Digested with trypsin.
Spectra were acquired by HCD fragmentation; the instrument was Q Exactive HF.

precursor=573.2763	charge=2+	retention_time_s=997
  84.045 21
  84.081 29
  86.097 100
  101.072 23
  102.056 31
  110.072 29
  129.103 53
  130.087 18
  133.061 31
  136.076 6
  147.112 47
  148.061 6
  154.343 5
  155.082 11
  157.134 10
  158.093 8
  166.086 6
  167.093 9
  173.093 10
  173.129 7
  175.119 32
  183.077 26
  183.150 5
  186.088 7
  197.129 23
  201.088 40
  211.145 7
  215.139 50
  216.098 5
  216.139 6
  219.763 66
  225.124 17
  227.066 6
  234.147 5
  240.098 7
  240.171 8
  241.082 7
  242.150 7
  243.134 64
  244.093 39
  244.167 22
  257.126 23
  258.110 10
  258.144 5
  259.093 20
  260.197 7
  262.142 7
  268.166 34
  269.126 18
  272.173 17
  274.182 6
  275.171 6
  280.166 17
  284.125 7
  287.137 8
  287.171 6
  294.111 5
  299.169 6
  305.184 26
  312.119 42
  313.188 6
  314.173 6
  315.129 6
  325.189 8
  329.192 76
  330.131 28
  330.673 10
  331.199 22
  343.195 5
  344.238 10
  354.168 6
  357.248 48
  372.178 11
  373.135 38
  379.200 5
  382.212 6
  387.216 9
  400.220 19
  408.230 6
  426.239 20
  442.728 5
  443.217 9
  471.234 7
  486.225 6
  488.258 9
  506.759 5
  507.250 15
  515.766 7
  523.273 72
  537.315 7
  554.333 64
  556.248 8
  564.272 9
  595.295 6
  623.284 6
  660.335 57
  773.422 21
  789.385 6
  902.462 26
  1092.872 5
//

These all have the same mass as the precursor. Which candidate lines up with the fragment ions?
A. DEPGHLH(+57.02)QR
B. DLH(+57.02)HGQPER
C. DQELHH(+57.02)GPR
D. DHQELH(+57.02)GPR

Choice C (DQELHH(+57.02)GPR).

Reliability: strong, 90%
Ion assignments: y1 = 175.119, y2 = 272.173, y3 = 329.192, y4 = 523.273, y4++ = 262.142, y5 = 660.335, y5++ = 330.673, y6 = 773.422, y6++ = 387.216, y7 = 902.462, y8++ = 515.766, b2 = 244.093, b3 = 373.135, b4 = 486.225, b5 = 623.284, y1-NH3 = 158.093, y7-H2O++ = 442.728, y7-NH3++ = 443.217, y8-H2O++ = 506.759, y8-NH3++ = 507.250, b2-NH3 = 227.066, a2 = 216.098, prec-H2O++ = 564.272, imm E-H2O = 84.045, imm L/I = 86.097, imm Q = 101.072, imm E = 102.056, imm H = 110.072